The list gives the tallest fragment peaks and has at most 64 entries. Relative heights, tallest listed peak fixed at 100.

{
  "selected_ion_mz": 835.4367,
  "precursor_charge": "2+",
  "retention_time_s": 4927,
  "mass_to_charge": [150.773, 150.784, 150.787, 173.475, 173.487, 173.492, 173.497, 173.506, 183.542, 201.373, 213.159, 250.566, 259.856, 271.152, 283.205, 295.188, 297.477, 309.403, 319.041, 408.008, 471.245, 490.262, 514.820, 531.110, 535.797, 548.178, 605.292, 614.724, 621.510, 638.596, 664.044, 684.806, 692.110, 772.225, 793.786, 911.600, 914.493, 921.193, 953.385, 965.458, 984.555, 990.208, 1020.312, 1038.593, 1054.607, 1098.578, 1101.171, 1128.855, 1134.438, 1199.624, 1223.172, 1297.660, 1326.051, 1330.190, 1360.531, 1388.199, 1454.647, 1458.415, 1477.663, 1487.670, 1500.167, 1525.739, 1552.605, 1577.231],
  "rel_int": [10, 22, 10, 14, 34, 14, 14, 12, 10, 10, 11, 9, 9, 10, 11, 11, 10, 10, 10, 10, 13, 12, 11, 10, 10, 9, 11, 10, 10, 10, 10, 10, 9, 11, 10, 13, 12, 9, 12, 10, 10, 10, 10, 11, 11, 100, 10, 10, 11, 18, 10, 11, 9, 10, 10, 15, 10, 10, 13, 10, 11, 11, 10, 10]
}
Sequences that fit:
1. VLEETPSPLVDDSLR [0.90]
Formula: C72H120N18O27 | Calculated monoisotopic mass: 1668.8570 Da | Bonds covered: 6 of 14 | From protein: Uncharacterized protein (CHLRE_08g360050v5, A0A2K3DGE0) | Protein's organism: Chlamydomonas reinhardtii | Observed mass: 1668.859 Da
Fragment ions: 490.26: y4; 605.29: y5; 914.49: y8; 1098.58: y10; 1199.62: y11; 213.16: b2; 471.25: b4

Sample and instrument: This one is from Chlamydomonas reinhardtii. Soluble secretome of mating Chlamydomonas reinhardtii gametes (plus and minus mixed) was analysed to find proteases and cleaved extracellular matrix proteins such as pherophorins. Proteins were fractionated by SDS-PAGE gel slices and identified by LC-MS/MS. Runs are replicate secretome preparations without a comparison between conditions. Recorded for this sample: material: soluble secretome of mating gametes; extract: SDS-PAGE gel slice, tryptic digest. The peptides result from digestion with trypsin. Which instrument? Orbitrap Fusion.